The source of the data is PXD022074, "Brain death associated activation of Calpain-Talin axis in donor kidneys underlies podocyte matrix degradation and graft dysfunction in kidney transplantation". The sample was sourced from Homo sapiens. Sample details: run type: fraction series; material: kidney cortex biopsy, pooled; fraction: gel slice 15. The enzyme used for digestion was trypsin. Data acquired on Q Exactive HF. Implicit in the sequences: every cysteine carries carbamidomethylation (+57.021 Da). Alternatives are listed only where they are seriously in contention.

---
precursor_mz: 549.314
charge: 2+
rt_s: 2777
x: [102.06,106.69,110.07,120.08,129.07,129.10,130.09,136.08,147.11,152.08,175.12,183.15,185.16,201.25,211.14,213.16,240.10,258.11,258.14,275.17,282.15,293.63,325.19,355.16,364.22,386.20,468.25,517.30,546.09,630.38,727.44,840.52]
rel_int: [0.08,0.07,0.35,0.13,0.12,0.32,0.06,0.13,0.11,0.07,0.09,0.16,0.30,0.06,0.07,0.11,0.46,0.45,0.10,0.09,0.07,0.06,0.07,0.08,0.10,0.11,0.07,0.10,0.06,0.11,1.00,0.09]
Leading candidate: EQIPLLEQK, 99%
Modified residues: none | Calculated mass: 1096.6128 Da | Protein: Methylmalonic aciduria type A protein, mitochondrial (MMAA, Q8IVH4) | Protein's organism: Homo sapiens | Stretches of unproven order: E1-Q2, L6-E7
Fragment ions: y6 (727.44), b2-H2O (240.10), b2 (258.11), y1-H2O (129.10), int(IP-CO) (183.15), y5 (630.38), y3-H2O (386.20), y1 (147.11), y2-NH3 (258.14), y6(2+) (364.22), y4 (517.30), y2 (275.17), y7 (840.52), a1 (102.06), int(IP) (211.14), b4 (468.25), y1-NH3 (130.09)